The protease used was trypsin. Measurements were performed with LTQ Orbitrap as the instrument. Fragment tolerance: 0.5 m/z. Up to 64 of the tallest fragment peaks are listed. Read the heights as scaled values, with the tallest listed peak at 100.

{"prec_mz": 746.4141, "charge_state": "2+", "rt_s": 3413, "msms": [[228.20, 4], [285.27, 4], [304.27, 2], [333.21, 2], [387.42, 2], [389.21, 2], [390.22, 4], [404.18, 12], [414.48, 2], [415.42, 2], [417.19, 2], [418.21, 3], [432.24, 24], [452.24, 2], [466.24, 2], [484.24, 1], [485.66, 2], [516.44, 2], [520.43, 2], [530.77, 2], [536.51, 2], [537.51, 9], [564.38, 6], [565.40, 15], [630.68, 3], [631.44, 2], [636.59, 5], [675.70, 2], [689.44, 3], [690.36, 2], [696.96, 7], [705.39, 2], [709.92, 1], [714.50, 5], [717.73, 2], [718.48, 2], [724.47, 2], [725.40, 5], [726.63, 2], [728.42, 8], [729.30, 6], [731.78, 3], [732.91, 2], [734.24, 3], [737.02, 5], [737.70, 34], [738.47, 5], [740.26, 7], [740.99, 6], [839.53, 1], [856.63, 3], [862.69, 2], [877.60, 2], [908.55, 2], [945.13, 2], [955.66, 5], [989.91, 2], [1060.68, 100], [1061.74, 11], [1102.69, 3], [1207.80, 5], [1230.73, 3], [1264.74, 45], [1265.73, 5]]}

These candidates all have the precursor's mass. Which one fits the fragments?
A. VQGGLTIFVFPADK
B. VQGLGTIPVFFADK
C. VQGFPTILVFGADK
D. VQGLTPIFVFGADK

Chosen: C (VQGFPTILVFGADK).

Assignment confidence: 99%
Labelled peaks:
mz,ion
228.20,b2
285.27,b3
333.21,y3
390.22,y4
404.18,a4
415.42,b4-NH3
432.24,b4
537.51,y5
696.96,y13++
725.40,b7-H2O
737.70,precursor-H2O++
856.63,b8
955.66,b9
1060.68,y10
1061.74,y10 isotope
1102.69,b10
1207.80,y11
1230.73,b12
1264.74,y12
1265.73,y12 isotope